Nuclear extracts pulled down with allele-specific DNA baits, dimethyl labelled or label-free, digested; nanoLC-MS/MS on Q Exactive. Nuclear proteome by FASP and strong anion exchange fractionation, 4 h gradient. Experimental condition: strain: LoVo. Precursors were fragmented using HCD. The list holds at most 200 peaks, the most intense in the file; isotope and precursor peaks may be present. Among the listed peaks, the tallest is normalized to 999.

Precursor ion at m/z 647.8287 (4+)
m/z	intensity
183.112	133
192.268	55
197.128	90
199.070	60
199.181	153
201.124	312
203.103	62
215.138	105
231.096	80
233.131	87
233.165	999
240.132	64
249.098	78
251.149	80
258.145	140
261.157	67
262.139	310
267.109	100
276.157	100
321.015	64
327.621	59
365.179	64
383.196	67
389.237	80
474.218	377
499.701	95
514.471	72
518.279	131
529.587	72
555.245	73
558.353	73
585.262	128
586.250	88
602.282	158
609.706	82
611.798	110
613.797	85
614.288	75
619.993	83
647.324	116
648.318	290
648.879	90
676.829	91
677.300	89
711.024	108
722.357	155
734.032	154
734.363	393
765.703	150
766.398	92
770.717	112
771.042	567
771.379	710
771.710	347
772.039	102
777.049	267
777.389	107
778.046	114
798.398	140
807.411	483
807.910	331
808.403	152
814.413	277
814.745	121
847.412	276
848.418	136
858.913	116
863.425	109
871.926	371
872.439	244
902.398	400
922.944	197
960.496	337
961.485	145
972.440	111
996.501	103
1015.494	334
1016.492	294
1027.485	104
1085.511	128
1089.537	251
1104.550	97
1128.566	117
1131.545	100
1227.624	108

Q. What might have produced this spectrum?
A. FLQAHEHLSWLHEINSQELEK
Reliability: secure, 99%

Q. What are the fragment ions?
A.
a2 233.165
y2-H2O 258.145
b2 261.157
y2 276.157
y3 389.237
y4 518.279
y10²⁺ 613.797
b18³⁺ 734.032
b18³⁺+i 734.363
y13-NH3²⁺ 798.398
y20³⁺ 814.413
y20³⁺+i 814.745
y7 847.412
y7+i 848.418
b7 863.425
y8 960.496
y16²⁺ 996.501
b17-NH3²⁺ 1027.485
y9 1089.537

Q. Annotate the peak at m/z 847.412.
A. m/z 847.412 is assigned as y7, that is, the last 7 residues (NSQELEK), charge 1+.

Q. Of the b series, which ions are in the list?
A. b2, b7 and b18.